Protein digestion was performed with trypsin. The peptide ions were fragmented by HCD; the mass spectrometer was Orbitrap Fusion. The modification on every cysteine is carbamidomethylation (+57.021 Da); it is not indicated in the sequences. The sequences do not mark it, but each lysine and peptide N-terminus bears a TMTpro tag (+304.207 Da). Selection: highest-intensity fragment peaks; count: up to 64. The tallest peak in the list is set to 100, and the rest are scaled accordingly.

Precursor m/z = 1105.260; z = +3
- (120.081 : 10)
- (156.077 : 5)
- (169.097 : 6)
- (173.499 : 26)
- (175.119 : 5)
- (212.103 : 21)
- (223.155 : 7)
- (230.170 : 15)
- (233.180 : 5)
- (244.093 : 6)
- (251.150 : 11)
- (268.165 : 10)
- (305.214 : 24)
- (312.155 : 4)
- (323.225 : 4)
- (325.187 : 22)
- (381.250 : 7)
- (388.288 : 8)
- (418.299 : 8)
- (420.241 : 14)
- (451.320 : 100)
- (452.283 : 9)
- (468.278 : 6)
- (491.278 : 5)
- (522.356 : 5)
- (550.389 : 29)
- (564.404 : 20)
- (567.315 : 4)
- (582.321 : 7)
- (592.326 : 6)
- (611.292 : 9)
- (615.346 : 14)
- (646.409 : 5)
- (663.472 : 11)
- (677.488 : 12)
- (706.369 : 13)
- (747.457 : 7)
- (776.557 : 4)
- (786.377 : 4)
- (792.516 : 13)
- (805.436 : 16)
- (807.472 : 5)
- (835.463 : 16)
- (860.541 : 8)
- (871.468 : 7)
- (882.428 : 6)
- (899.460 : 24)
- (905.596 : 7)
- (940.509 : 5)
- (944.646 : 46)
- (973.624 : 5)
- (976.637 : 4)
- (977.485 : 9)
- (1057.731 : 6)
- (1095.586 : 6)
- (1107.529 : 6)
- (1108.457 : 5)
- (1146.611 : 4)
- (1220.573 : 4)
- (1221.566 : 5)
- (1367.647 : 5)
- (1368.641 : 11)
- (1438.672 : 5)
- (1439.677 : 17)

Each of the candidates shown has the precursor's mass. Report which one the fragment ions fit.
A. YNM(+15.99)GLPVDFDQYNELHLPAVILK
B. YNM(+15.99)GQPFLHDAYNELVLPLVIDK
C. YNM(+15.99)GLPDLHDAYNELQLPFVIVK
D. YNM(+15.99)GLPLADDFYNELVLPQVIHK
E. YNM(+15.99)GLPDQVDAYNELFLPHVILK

A, which is YNM(+15.99)GLPVDFDQYNELHLPAVILK.

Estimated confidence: 99%
Marked peaks: imm F (120.081), internal GLP (268.165), intact tag (305.214), internal PVD (312.155), internal LPAV (381.250), y(1) (451.320), b(1) (468.278), y(2) (564.404), b(2) (582.321), y(3) (677.488), y(4) (776.557), b(4) (786.377), b(5)-CH4SO (835.463), a(5) (871.468), b(5)-NH3 (882.428), b(5) (899.460), y(6) (944.646), y(7) (1057.731), b(7) (1095.586), b(8)-CH4SO (1146.611)
Likely also present: DATNVGDEGGFAPNILENSEALELVK (3+, m/z 1104.25): b(2) (491.278), y(2) (550.389), b(3) (592.326), y(3) (663.472), b(4) (706.369), y(4) (792.516), b(5) (805.436), y(5) (905.596), y(6) (976.637), b(7) (977.485), b(10) (1220.573), b(11) (1367.647), b(12) (1438.672)